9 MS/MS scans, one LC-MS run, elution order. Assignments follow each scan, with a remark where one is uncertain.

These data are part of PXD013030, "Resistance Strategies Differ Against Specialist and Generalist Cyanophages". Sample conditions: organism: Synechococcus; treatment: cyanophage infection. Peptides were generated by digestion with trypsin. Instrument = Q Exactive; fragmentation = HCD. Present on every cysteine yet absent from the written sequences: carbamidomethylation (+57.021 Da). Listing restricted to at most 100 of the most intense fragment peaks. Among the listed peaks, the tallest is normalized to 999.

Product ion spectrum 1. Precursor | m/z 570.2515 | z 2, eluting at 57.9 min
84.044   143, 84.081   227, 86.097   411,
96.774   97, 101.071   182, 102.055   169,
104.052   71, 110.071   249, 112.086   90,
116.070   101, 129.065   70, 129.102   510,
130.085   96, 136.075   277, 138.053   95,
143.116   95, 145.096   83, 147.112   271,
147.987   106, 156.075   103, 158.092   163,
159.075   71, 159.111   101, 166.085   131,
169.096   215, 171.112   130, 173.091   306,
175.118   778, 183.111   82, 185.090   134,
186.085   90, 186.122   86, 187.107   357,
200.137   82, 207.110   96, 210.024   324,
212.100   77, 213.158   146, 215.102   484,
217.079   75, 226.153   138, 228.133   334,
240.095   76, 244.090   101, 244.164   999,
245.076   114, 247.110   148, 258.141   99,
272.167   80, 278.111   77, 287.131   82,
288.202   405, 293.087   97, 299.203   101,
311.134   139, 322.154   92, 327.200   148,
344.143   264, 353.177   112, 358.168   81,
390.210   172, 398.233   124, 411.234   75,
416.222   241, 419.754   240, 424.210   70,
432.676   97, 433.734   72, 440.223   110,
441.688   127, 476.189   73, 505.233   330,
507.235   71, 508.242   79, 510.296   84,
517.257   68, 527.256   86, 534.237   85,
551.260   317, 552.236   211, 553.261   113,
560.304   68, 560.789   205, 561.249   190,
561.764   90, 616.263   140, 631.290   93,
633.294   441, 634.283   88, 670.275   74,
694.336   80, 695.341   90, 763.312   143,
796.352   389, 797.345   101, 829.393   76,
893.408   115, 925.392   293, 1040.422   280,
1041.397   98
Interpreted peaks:
175.118: y1
390.210: y3
505.233: y4
633.294: y5
796.352: y6
925.392: y7
1040.422: y8
215.102: b2
344.143: b3
158.092: y1-NH3
616.263: y5-NH3
187.107: a2
561.249: prec-H2O^2
84.044: E-H2O immonium
101.071: Q immonium
102.055: E immonium
112.086: R-NH3 immonium
136.075: Y immonium
Peptide: VDEYQDTNR
Probability correct: 0.99
Chemical formula: C46H70N14O20
Monoisotopic mass: 1138.4891 Da

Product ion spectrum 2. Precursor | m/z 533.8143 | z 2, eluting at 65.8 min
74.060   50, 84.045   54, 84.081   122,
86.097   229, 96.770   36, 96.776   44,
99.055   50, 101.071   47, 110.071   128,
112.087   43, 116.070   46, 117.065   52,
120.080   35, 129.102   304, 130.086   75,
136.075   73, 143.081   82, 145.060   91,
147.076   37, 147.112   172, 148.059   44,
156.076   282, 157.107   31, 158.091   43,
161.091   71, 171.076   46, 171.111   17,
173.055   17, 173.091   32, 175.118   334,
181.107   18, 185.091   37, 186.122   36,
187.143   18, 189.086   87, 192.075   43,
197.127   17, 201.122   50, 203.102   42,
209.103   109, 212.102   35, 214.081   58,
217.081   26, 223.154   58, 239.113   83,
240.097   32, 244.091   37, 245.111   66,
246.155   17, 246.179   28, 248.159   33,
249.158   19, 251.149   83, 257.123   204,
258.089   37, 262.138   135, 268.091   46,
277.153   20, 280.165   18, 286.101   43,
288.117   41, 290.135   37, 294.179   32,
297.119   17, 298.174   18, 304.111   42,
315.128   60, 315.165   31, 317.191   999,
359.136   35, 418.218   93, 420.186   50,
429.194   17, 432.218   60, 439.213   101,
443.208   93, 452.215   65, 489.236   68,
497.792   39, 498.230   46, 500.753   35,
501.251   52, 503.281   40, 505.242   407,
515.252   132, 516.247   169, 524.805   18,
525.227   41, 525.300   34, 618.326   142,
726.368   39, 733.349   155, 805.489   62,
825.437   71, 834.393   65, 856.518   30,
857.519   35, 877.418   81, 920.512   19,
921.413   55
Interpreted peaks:
147.112: y1
262.138: y2
726.368: y6
825.437: y7
805.489: b7
920.512: b8
129.102: y1-H2O
130.086: y1-NH3
245.111: y2-NH3
524.805: prec-H2O^2
525.300: prec-NH3^2
84.081: K-NH3 immonium
86.097: L/I immonium
110.071: H immonium
Peptide: KLVHLVDDK
Probability correct: 0.35

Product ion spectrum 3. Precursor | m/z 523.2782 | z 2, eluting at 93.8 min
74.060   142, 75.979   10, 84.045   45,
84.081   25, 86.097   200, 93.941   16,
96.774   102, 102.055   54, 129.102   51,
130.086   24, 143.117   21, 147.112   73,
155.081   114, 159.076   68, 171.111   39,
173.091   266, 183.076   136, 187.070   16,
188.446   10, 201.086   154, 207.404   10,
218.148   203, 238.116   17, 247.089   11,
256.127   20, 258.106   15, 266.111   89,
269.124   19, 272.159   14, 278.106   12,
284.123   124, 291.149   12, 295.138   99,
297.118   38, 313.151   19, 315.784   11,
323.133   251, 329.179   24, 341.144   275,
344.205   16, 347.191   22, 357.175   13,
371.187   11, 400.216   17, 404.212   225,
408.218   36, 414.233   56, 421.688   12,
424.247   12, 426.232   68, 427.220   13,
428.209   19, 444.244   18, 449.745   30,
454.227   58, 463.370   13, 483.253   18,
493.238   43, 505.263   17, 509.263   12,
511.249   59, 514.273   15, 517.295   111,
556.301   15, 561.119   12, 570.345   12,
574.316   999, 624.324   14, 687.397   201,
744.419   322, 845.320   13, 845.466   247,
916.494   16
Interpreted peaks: no ion series assigned
Peptide: no peptide assigned

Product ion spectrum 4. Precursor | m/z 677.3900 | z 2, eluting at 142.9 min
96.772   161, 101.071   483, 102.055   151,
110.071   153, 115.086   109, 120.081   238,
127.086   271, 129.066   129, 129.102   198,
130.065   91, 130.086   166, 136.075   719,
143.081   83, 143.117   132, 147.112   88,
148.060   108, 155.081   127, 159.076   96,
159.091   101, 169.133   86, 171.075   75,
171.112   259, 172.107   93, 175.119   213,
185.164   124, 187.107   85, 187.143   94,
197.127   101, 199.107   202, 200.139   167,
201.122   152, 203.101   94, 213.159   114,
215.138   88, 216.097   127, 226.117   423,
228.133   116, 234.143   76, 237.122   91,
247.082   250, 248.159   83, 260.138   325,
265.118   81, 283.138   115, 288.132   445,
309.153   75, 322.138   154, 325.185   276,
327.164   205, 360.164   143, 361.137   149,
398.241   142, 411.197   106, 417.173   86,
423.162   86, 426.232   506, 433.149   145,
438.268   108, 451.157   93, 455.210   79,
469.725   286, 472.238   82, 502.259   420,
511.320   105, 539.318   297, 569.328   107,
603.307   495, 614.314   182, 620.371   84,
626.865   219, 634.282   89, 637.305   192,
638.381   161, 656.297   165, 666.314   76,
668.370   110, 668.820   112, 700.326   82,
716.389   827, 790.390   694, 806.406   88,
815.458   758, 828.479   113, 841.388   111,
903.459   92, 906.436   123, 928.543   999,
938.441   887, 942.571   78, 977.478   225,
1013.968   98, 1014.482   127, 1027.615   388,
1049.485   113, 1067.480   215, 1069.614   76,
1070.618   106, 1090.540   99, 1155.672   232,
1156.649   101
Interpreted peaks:
148.060: y1
502.259: y4
603.307: y5
716.389: y6
815.458: y7
928.543: y8
1027.615: y9
1155.672: y10
626.865: y11^2
199.107: b2
327.164: b3
426.232: b4
539.318: b5
638.381: b6
569.328: y10-H2O^2
309.153: b3-H2O
620.371: b6-H2O
171.112: a2
398.241: a4
511.320: a5
325.185: internal PQV
438.268: internal PQVL
101.071: Q immonium
102.055: E immonium
Peptide: TPQVLVLTPTRE
Probability correct: 0.99
Chemical formula: C60H104N16O19
Monoisotopic mass: 1352.7664 Da

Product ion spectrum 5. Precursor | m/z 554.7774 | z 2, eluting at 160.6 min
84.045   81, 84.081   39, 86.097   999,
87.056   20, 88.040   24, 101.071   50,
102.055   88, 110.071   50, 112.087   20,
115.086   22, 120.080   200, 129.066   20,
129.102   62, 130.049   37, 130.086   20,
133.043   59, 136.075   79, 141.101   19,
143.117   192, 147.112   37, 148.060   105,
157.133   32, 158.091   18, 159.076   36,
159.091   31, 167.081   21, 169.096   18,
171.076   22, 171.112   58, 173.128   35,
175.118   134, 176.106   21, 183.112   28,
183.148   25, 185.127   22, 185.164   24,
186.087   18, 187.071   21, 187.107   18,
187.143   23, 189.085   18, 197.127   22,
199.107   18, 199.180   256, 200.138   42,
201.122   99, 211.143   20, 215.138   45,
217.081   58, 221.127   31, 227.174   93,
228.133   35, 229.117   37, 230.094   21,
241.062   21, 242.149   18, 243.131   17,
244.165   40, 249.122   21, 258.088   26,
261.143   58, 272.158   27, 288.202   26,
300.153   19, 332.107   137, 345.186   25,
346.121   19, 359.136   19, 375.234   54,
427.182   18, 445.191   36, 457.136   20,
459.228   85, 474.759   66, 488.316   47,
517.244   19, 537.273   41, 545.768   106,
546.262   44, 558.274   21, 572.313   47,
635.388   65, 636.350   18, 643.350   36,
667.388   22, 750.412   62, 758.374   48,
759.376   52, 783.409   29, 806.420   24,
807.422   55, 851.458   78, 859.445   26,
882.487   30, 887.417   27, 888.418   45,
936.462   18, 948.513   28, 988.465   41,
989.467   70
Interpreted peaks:
175.118: y1
288.202: y2
375.234: y3
488.316: y4
635.388: y5
750.412: y6
851.458: y7
948.513: y8
474.759: y8^2
258.088: b2
359.136: b3
158.091: y1-NH3
133.043: a1
230.094: a2
545.768: prec-H2O^2
546.262: prec-NH3^2
86.097: L/I immonium
88.040: D immonium
112.087: R-NH3 immonium
120.080: F immonium
Peptide: CPTDFLSIR
Probability correct: 0.98
Chemical formula: C48H77N13O15S
Monoisotopic mass: 1107.5383 Da

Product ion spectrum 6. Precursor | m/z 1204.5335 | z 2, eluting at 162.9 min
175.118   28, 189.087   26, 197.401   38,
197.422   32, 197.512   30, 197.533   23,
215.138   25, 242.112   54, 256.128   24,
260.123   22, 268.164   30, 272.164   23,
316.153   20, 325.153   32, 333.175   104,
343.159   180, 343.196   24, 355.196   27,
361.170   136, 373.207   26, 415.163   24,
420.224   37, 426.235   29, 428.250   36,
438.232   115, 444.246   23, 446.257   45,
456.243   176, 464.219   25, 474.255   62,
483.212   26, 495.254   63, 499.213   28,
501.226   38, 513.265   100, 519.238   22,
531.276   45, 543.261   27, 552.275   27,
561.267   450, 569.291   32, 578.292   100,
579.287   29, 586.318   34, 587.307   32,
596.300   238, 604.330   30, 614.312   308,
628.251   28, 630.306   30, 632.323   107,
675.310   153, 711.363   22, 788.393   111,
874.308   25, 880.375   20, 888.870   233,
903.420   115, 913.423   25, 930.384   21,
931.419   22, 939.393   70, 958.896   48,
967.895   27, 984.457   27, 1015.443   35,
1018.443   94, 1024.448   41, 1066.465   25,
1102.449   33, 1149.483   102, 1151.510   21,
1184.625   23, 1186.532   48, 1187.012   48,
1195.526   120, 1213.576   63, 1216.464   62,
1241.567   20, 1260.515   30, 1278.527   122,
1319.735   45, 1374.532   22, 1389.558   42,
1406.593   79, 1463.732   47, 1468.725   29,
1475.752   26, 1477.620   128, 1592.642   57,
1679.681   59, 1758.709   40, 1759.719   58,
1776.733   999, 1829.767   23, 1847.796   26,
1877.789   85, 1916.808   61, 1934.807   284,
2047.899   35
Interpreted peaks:
675.310: y6
788.393: y7
903.420: y8
1018.443: y9
1149.483: y10
1278.527: y11
1406.593: y12
1477.620: y13
1592.642: y14
1679.681: y15
1776.733: y16
888.870: y16^2
1877.789: y17
939.393: y17^2
1934.807: y18
967.895: y18^2
2047.899: y19
1024.448: y19^2
189.087: b2
260.123: b3
361.170: b4
474.255: b5
531.276: b6
632.323: b7
931.419: b10
1847.796: b18
543.261: y5-H2O
1260.515: y11-H2O
1389.558: y12-NH3
1758.709: y16-H2O
1759.719: y16-NH3
880.375: y16-NH3^2
930.384: y17-H2O^2
1916.808: y18-H2O
958.896: y18-H2O^2
1015.443: y19-H2O^2
1066.465: y20-NH3^2
242.112: b3-H2O
343.159: b4-H2O
456.243: b5-H2O
513.265: b6-H2O
614.312: b7-H2O
711.363: b8-H2O
913.423: b10-H2O
984.457: b11-H2O
1241.567: b13-H2O
1829.767: b18-H2O
333.175: a4
446.257: a5
1195.526: prec-H2O^2
215.138: internal TL
256.128: internal GTP
343.196: internal ATLG
373.207: internal TLGT
499.213: internal PSDAQ
628.251: internal PSDAQE
Peptide: STATLGTPSDAQEMDDLNPSTEK
Probability correct: 0.99
Chemical formula: C97H158N26O43S
Monoisotopic mass: 2407.0697 Da

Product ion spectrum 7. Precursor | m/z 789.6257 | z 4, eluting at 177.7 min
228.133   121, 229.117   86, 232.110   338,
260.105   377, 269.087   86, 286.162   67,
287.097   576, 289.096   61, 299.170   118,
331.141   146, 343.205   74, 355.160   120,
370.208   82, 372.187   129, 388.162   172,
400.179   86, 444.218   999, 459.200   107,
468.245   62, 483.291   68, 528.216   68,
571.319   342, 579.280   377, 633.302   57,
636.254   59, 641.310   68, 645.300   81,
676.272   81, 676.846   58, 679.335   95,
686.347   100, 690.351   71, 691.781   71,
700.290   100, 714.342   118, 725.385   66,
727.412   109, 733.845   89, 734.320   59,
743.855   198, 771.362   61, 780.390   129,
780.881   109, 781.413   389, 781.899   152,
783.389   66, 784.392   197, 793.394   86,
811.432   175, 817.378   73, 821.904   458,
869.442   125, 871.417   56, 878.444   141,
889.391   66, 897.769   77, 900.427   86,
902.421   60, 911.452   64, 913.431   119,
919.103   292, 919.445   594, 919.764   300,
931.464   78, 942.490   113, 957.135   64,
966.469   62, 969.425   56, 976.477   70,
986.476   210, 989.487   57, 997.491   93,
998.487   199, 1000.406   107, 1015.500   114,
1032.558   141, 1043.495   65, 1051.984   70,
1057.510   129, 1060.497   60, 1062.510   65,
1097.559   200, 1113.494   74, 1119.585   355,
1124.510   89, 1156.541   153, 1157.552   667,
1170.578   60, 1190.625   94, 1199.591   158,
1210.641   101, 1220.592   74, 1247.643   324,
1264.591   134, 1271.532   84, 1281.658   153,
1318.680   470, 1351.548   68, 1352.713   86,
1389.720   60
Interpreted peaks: no ion series assigned
Peptide: unassigned

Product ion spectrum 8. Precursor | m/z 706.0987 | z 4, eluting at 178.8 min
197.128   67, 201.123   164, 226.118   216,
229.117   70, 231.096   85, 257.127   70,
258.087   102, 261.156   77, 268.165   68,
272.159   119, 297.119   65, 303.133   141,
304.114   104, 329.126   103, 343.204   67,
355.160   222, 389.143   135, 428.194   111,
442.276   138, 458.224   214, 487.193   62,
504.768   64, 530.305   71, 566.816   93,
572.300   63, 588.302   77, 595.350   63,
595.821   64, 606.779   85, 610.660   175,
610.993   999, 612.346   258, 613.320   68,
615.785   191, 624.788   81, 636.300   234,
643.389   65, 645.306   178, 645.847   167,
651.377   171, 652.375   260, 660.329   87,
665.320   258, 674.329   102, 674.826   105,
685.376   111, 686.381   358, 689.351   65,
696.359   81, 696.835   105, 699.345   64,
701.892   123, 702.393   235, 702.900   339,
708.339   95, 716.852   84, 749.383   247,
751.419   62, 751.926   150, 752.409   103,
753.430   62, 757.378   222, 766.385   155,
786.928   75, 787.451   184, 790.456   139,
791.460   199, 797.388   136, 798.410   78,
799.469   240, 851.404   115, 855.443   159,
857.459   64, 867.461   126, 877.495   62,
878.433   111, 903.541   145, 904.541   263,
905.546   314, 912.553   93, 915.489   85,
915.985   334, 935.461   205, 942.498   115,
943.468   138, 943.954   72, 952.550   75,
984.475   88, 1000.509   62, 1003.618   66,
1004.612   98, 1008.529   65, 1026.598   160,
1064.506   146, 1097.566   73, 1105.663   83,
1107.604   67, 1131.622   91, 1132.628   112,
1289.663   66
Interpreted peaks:
261.156: y2
636.300: y5
749.383: y6
935.461: y7
1064.506: y8
645.306: y10^2
716.852: b14^2
766.385: b15^2
943.468: b18^2
572.300: y5-CH4SO
1000.509: y8-CH4SO
708.339: b14-NH3^2
757.378: b15-H2O^2
Peptide: AIPNTHLVMHGSSSVPQEWLDM(ox)INK at M+1
Probability correct: 0.90
Chemical formula: C123H194N34O38S2
Monoisotopic mass: 2819.3735 Da

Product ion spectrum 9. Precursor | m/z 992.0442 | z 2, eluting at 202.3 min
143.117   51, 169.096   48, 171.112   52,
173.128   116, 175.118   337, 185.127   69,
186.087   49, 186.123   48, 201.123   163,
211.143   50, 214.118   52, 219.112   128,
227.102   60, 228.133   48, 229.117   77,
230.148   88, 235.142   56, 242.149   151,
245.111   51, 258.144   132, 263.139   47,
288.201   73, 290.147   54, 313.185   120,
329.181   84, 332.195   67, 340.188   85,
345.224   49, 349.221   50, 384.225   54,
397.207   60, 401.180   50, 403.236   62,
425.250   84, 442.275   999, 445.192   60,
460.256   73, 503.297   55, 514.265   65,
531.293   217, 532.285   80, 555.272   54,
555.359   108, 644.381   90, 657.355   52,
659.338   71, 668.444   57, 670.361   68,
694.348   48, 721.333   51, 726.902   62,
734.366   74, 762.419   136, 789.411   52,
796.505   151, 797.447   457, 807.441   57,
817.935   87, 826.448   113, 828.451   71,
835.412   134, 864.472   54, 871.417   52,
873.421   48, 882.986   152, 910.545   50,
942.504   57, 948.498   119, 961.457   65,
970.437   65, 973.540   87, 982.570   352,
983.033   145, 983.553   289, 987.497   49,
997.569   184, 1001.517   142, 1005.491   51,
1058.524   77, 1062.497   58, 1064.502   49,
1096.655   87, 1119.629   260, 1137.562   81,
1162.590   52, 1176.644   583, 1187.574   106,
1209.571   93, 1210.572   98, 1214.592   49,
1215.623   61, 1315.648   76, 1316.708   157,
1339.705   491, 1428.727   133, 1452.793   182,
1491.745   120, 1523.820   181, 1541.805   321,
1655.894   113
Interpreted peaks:
175.118: y1
288.201: y2
345.224: y3
442.275: y4
555.359: y5
668.444: y6
796.505: y8
982.570: y10
1119.629: y11
1176.644: y12
1339.705: y13
670.361: y13^2
1452.793: y14
726.902: y14^2
1523.820: y15
762.419: y15^2
826.448: y16^2
882.986: y17^2
219.112: b2
332.195: b3
460.256: b4
531.293: b5
644.381: b6
807.441: b7
864.472: b8
1001.517: b9
1058.524: b10
1187.574: b11
1315.648: b13
1428.727: b14
1541.805: b15
425.250: y4-NH3
817.935: y16-NH3^2
514.265: b5-NH3
503.297: a5
983.033: prec-H2O^2
143.117: internal GI-CO
171.112: internal GI
185.127: internal AL
211.143: internal IP
242.149: internal LQ
313.185: internal ALQ
384.225: internal ALQA
Peptide: FALQALYGHGEGALIPGIR
Probability correct: 0.99
Chemical formula: C92H143N25O24
Monoisotopic mass: 1982.0738 Da